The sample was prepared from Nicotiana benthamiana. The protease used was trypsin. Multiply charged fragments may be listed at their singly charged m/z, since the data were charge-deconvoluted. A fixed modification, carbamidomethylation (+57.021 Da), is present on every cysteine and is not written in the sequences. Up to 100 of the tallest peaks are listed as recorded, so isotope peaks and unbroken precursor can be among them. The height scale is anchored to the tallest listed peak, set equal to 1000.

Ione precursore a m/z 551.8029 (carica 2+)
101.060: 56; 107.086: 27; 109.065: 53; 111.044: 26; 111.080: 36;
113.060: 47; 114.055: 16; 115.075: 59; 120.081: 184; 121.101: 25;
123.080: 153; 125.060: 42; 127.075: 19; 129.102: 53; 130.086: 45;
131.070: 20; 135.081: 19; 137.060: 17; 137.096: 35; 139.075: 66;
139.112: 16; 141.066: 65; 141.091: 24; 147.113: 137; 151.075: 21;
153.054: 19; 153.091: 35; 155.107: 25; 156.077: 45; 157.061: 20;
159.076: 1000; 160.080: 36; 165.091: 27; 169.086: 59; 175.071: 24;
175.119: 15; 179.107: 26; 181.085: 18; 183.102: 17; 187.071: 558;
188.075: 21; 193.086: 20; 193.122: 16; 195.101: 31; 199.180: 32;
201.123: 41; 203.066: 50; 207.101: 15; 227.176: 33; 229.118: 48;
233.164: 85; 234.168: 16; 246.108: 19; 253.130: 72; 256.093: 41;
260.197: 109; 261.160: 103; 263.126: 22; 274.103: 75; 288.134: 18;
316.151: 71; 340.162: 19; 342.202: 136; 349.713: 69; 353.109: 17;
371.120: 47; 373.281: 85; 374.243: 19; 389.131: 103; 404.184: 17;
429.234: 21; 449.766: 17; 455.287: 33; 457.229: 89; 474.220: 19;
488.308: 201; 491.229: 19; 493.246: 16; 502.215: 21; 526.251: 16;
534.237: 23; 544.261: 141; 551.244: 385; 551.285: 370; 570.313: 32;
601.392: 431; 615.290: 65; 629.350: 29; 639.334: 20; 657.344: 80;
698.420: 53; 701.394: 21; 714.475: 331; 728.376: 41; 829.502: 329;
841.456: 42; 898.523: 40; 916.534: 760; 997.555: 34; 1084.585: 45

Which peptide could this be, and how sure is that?
DASDILDILK (confident)

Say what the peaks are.
129.102 (y1-18); 130.086 (y1-17); 147.113 (y1); 159.076 (a2); 160.080 (a2+i); 175.071 (internal SD-28); 187.071 (b2); 188.075 (b2+i); 199.180 (internal IL-28); 201.123 (internal DI-28); 203.066 (internal SD); 227.176 (internal IL); 229.118 (internal DI); 246.108 (a3); 256.093 (b3-18); 260.197 (y2); 274.103 (b3); 316.151 (internal SDI); 342.202 (internal DIL); 371.120 (b4-18); 373.281 (y3); 389.131 (b4); 429.234 (internal SDIL); 449.766 (y8-18^2); 455.287 (internal ILDI); 457.229 (internal DILD); 474.220 (a5); 488.308 (y4); 502.215 (b5); 601.392 (y5); 714.475 (y6); 829.502 (y7); 898.523 (y8-18); 916.534 (y8)

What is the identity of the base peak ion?
The identity of the m/z 159.076 peak is a2: the first 2 residues (DA), charge 1+, minus CO.

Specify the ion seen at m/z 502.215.
The ion at m/z 502.215 is b5, corresponding to the first 5 residues (DASDI), charge 1+.

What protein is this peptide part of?
RNA polymerase-associated protein CTR9 homolog (LOC104246392, A0A1U7YMP3, Nicotiana sylvestris), residues 25 to 34; the same sequence is also encoded elsewhere (other genes: 2).

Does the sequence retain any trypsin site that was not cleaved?
The peptide contains none.